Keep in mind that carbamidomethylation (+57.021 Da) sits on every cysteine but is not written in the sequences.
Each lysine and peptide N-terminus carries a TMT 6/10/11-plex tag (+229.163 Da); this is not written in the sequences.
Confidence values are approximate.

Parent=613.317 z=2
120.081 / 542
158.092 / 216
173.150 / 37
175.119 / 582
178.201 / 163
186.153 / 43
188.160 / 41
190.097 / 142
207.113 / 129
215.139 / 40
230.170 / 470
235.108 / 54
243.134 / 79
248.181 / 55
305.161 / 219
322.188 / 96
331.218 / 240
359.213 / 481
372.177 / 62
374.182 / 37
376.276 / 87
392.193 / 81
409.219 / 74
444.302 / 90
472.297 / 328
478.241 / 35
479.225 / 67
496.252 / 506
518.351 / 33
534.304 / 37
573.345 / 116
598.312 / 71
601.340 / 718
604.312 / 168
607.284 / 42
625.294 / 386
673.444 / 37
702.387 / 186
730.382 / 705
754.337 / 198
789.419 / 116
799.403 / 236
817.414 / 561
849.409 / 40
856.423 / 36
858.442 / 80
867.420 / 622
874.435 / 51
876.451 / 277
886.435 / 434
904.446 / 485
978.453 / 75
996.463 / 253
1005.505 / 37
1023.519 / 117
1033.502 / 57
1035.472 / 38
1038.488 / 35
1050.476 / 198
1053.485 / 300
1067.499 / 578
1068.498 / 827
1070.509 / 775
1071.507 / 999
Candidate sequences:
* ELEESSFR (99%)
Modifications: only the fixed ones | Chemical formula: C50[13C]4H85N12[15N]O19 | Intensity explained: 65% | Bonds covered: 7 of 7 | Protein: Insulin receptor (Insr, P15208) | Location: 724-731
Matched peaks: 175.119 [y1 +R], 322.188 [y2 +F], 409.219 [y3 +S], 496.252 [y4 +S], 625.294 [y5 +E], 754.337 [y6 +E], 867.420 [y7 +L], 359.213 [b1 +E], 472.297 [b2 +L], 601.340 [b3 +E], 730.382 [b4 +E], 817.414 [b5 +S], 904.446 [b6 +S], 158.092 [y1-17], 305.161 [y2-17], 392.193 [y3-17], 478.241 [y4-18], 479.225 [y4-17], 607.284 [y5-18], 849.409 [y7-18], 799.403 [b5-18], 886.435 [b6-18], 1033.502 [b7-18], 331.218 [a1], 444.302 [a2], 573.345 [a3], 702.387 [a4], 789.419 [a5], 876.451 [a6], 604.312 [precursor-18(2+)], 207.113 [int. SF-28], 215.139 [int. LE-28], 235.108 [int. SF], 243.134 [int. LE], 372.177 [int. LEE], 120.081 [immonium F], 230.170 [intact tag]

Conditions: The analysed material came from Mus musculus. Recorded for this sample: run type: fraction series; material: liver; genotype: Hlcs floxed; time: 24 h fasted; tmt mix: eGFP-injected control and iCre-injected Hlcs liver knockout; fraction: 6. Proteins were proteolysed with trypsin. Instrument: Orbitrap Fusion Lumos (fragmentation by HCD).